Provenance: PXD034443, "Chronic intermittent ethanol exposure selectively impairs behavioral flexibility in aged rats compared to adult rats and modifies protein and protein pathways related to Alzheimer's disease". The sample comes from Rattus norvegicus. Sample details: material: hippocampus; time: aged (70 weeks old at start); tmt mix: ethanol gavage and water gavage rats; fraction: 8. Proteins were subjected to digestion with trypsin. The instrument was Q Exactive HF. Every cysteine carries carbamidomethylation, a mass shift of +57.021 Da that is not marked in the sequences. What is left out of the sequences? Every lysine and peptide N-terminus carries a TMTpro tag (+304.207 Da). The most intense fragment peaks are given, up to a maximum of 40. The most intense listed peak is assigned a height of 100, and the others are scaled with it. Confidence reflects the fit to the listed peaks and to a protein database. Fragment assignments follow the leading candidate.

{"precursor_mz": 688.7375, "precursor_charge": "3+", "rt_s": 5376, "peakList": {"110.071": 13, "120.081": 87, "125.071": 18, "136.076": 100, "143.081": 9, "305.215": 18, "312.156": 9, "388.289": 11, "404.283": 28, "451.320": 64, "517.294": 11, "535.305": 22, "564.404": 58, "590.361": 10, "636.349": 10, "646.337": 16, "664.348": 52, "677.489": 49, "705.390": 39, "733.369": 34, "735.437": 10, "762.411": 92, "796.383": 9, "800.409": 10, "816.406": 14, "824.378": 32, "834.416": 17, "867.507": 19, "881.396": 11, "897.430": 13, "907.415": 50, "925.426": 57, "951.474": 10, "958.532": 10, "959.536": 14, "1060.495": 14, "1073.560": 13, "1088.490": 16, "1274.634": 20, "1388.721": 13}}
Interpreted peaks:
y1	451.320
y2	564.404
y3	677.489
b1	404.283
b2	590.361
b3	705.390
b4	762.411
b6	958.532
b7	1073.560
b9	1274.634
PVD internal	312.156
tag ion	305.215
Likeliest peptide: VWDGPVDSNILLK (0.99)
Modified residues: only the fixed ones | Elemental formula: C83[13C]14H156N18[15N]4O26 | Monoisotopic mass: 2063.1912 Da | Precursor error: -0.3 ppm | Backbone bonds with an ion: 10 of 12 | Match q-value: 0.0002 | Stretches of unproven order: P5-V6, S8-N9